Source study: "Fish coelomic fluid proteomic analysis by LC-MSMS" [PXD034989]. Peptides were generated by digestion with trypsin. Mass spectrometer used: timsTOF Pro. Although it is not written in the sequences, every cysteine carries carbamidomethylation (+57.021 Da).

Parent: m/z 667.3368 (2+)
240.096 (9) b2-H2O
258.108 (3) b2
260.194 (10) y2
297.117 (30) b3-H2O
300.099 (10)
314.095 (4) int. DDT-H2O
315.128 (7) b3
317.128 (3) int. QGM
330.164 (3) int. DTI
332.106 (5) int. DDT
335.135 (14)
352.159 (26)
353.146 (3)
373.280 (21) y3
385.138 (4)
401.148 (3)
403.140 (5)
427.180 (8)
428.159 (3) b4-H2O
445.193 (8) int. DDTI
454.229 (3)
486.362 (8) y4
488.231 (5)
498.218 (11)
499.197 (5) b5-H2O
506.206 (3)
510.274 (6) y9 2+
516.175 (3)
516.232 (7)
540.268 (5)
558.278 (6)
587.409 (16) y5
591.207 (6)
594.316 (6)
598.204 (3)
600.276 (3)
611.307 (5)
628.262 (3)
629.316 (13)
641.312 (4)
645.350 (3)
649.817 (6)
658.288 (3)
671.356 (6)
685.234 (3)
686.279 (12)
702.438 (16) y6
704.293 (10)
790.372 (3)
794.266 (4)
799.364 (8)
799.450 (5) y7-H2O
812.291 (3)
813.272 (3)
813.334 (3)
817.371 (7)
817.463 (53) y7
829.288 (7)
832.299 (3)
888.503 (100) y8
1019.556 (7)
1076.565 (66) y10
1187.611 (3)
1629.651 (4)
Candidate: EQGMADDTIIIK (99%)
Modifications: none
Elemental formula: C56H96N14O21S
Calculated mass: 1332.6595 Da
Matched intensity: 59%
Backbone bonds with an ion: 9 of 11
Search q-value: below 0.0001